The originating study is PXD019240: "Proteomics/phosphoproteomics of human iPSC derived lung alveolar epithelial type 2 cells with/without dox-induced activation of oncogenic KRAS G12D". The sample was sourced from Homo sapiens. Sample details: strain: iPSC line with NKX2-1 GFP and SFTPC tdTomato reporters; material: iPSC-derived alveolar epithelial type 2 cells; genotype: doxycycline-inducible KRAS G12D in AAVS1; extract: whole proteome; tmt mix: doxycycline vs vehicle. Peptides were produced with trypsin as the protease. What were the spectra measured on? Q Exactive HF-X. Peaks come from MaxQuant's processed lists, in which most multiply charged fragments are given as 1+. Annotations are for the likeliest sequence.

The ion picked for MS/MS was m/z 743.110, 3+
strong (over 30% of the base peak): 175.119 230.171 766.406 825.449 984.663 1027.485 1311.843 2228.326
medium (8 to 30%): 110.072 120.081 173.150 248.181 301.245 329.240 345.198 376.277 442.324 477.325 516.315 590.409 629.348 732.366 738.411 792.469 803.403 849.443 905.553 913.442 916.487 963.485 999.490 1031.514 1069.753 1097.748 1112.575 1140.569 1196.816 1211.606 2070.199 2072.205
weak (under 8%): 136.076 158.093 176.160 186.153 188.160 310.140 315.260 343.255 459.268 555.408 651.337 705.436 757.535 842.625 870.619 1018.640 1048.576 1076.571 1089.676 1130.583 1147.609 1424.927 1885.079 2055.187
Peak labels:
m/z 175.12: y1 +R
m/z 459.27: y4 +NIG
m/z 732.37: y7 +GSE
m/z 803.40: y8 +A
m/z 916.49: y9 +L
m/z 1031.51: y10 +D
m/z 1130.58: y11 +V
m/z 1885.08: y16
m/z 343.26: b1 +[TMT6plex]-I
m/z 757.54: b3 +GK[TMT6plex]
m/z 870.62: b4 +L
m/z 984.66: b5 +N
m/z 1097.75: b6 +L
m/z 1196.82: b7 +V
m/z 1311.84: b8 +D
m/z 1424.93: b9 +L
m/z 158.09: y1-NH3
m/z 1112.58: y11-H2O
m/z 315.26: a1
m/z 842.63: a4
m/z 1069.75: a6
m/z 230.17: intact tag
Top candidate: [TMT6plex]-IGK[TMT6plex]LNLVDLAGSENIGR (0.99)
Mods: a TMT 6/10/11-plex tag on the N-terminus and a TMT 6/10/11-plex tag on K3
Formula: C92[13C]8H173N25[15N]2O29
Cleavages seen: 11 of 16
Protein match: Kinesin-like protein KIF11 (KIF11, P52732)
Organism: Homo sapiens
Neutral mass: 2226.308 Da
Residues the ladder does not order: G2-K3, G11-E13, N14-G16